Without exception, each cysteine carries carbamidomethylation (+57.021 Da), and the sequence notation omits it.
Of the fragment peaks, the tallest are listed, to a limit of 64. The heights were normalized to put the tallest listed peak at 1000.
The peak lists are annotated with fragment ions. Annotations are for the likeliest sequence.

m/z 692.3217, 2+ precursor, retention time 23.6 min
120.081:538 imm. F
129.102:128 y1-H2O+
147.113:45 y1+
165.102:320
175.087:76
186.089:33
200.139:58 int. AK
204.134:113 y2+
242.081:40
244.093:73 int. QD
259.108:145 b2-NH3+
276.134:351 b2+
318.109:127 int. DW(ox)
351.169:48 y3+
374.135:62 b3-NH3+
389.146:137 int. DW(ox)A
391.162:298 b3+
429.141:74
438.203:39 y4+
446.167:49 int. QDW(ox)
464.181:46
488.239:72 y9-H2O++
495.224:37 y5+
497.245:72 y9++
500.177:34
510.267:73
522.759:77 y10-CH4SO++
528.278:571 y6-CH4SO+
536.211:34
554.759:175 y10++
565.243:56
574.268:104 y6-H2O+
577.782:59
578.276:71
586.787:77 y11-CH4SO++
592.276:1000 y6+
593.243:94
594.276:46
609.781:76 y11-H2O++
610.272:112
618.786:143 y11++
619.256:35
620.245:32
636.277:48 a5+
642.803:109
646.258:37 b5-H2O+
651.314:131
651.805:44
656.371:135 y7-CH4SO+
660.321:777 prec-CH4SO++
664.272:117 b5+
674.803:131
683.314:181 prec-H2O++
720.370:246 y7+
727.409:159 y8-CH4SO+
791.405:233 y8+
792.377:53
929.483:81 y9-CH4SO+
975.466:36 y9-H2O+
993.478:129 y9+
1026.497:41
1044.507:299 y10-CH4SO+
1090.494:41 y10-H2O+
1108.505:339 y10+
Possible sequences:
* FQDW(ox)AKPGSM(ox)GK - highly likely
Molecular formula: C61H90N16O19S; Precursor mass error: -0.0 ppm; Matched intensity: 81%; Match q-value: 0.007; Neutral mass: 1382.629 Da

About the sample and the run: Sample source (organism): Lathyrus oleraceus. Conditions of this sample: material: chloroplast membrane fraction; extract: sucrose gradient membrane fraction, in-gel tryptic digest. The digest was prepared with trypsin. Instrument of acquisition: Orbitrap Eclipse.